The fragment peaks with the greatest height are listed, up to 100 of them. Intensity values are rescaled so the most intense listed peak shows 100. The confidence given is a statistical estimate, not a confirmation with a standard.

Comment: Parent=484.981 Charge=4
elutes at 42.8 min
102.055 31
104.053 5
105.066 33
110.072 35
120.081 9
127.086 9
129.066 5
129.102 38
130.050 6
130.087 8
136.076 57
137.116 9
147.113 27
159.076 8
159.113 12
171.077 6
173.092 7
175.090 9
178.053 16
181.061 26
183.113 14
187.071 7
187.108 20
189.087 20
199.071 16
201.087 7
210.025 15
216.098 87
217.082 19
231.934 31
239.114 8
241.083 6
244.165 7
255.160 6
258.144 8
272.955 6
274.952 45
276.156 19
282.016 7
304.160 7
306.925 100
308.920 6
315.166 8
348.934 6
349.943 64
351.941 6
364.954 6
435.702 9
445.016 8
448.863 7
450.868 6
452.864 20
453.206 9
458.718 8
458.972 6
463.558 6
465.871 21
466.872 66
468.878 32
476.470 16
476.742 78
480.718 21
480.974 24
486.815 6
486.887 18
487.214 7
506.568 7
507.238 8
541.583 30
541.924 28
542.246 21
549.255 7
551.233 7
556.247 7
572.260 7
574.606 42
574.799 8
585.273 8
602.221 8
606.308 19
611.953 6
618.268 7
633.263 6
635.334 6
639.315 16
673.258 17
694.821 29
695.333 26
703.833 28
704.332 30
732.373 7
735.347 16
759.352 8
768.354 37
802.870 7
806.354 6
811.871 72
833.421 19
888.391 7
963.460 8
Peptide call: SQVSEEEGKEVESDKEK
P(correct): 0.99
Modifications: none | Explained intensity: 33% | From protein: Protein 4.1 (EPB41, P11171) | Location: 92-108
Labelled peaks: {"147.113": "y1", "276.156": "y2", "606.308": "y5", "735.347": "y6", "963.460": "y8", "574.799": "y10^2", "639.315": "y11^2", "703.833": "y12^2", "768.354": "y13^2", "811.871": "y14^2", "541.583": "y14^3", "574.606": "y15^3", "216.098": "b2", "315.166": "b3", "129.102": "y1-H2O", "130.087": "y1-NH3", "258.144": "y2-H2O", "694.821": "y12-H2O^2", "759.352": "y13-H2O^2", "802.870": "y14-H2O^2", "199.071": "b2-NH3", "480.718": "p-NH3^4", "102.055": "Imm-E", "704.332": "y12^2 13C"}

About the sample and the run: Sample organism: Homo sapiens. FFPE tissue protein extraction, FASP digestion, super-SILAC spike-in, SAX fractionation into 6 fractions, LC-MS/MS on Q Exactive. Recorded for this sample: material: FFPE prostate tissue; extract: whole cell protein extract; method: super-SILAC spike-in, SAX fractionation, Q Exactive. Digested with trypsin. Precursors were fragmented using HCD.